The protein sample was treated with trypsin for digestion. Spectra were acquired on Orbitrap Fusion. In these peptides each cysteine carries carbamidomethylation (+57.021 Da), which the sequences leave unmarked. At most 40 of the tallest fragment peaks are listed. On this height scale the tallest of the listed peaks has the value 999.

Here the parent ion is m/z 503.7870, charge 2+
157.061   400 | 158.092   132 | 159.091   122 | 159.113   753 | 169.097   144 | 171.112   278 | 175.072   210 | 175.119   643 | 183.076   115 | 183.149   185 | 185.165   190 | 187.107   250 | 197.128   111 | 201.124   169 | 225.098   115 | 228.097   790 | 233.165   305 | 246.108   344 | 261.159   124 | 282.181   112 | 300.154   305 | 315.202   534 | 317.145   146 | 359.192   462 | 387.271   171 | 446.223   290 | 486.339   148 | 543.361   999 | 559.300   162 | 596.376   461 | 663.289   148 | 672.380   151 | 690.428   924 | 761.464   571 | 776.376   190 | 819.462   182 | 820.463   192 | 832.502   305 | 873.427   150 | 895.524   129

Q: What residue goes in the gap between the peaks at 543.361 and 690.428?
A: Taking the difference yields 147.067, in agreement with phenylalanine (F), residue mass 147.068.

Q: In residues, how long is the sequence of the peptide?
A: Number of residues: 10.

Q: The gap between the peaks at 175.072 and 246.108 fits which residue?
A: Gap: 71.036 | Match: alanine (A) | Residue mass: 71.037

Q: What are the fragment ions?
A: 157.061 b(2)-H2O, 158.092 y(1)-NH3, 175.072 b(2), 175.119 y(1), 228.097 b(3)-H2O, 246.108 b(3), 317.145 b(4), 387.271 y(3), 486.339 y(4), 543.361 y(5), 690.428 y(6), 761.464 y(7), 832.502 y(8)

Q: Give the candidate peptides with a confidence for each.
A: SSAAFGVVIR
Est. probability: 0.99
Other candidates: -